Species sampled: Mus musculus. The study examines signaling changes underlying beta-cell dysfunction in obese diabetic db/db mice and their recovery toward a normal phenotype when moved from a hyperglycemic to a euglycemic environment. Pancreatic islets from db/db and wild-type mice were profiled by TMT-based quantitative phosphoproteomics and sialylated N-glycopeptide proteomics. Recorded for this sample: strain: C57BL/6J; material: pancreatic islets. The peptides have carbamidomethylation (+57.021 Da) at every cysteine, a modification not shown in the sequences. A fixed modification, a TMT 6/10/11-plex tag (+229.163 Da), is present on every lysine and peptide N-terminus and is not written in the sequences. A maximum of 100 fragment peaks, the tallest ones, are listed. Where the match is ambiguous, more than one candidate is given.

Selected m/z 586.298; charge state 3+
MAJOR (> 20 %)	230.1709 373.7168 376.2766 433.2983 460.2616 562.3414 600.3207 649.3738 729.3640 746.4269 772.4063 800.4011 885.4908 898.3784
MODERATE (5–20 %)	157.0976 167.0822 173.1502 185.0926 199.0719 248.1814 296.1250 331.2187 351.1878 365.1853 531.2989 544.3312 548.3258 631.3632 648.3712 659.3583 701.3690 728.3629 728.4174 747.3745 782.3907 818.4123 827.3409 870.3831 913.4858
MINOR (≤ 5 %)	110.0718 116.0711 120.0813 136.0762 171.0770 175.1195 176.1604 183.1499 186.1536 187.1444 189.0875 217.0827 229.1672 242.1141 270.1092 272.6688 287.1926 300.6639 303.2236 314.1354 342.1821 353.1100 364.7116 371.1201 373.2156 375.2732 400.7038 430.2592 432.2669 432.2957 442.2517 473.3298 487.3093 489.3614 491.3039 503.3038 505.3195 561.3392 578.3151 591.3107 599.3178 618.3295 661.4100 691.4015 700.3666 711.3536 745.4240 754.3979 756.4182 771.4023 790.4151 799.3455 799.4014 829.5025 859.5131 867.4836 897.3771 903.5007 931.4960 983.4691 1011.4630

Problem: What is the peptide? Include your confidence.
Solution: TEAS(ph)EALPSEGK (very strong, 99%)

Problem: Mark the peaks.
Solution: internal-PS-CO at 157.10; internal-PS-H2O at 167.08; internal-PS at 185.09; internal-SE-CO at 189.09; internal-SE-H2O at 199.07; internal-SE at 217.08; cleaved tag at 230.17; y3-H2O^2+ at 272.67; internal-PSE-H2O at 296.13; a1 at 303.22; internal-PSE at 314.14; b1 at 331.22; y5-H2O^2+ at 364.71; y5^2+ at 373.72; y1 at 376.28; y6^2+ at 430.26; a2 at 432.27; y2 at 433.30; b2-H2O at 442.25; b2 at 460.26; a3 at 503.30; b3 at 531.30; y3-H2O at 544.33; y3 at 562.34; b4-H3PO4 at 600.32; y4-H2O at 631.36; y4 at 649.37; y5-H2O at 728.42; b5-H3PO4 at 729.36; y5 at 746.43; a5 at 799.35; b6-H3PO4 at 800.40; b5 at 827.34; y6 at 859.51; a6 at 870.38; b6 at 898.38; b7-H3PO4 at 913.49; a7 at 983.47; b7 at 1011.46

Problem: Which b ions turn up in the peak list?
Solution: b1, b2, b3, b5, b6 and b7.